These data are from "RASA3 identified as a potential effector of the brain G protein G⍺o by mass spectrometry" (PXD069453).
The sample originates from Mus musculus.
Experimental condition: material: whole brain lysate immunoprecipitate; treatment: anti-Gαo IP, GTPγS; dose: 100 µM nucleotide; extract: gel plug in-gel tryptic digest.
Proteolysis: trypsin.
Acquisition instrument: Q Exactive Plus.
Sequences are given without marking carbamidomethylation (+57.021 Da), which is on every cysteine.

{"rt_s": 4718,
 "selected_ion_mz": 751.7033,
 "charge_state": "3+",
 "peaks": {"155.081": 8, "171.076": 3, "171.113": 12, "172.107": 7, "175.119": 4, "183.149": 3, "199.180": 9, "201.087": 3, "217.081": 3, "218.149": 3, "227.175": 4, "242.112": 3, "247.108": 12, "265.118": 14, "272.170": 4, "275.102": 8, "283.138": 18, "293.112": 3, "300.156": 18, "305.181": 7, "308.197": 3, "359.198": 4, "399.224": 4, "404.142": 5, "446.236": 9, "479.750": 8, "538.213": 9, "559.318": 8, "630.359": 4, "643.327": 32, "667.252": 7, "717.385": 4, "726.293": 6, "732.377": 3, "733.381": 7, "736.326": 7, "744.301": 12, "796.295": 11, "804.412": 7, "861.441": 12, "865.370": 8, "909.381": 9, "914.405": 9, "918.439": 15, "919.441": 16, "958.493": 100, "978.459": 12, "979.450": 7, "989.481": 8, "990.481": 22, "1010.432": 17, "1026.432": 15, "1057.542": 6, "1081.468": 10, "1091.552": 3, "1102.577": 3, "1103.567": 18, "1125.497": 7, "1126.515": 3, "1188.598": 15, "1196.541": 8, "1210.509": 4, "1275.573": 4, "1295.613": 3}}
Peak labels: 175.119 = y1+; 272.170 = y2+; 359.198 = y3+; 446.236 = y4+; 559.318 = y5+; 630.359 = y6+; 717.385 = y7+; 804.412 = y8+; 861.441 = y9+; 958.493 = y10+; 479.750 = y10++; 171.113 = b2+; 914.405 = b10+; 1196.541 = b13+; 1295.613 = b14+; 242.112 = internal-GPS; 283.138 = internal-PGQ
Leading candidate: VAPGPSSGCTPGQVPGSSALSSPR (0.99)
Modified residues: only the fixed ones
Elemental formula: C93H153N29O34S
Calculated mass: 2252.0855 Da
Error: +1.1 ppm
Intensity explained: 35%
Cleavages seen: 13 of 23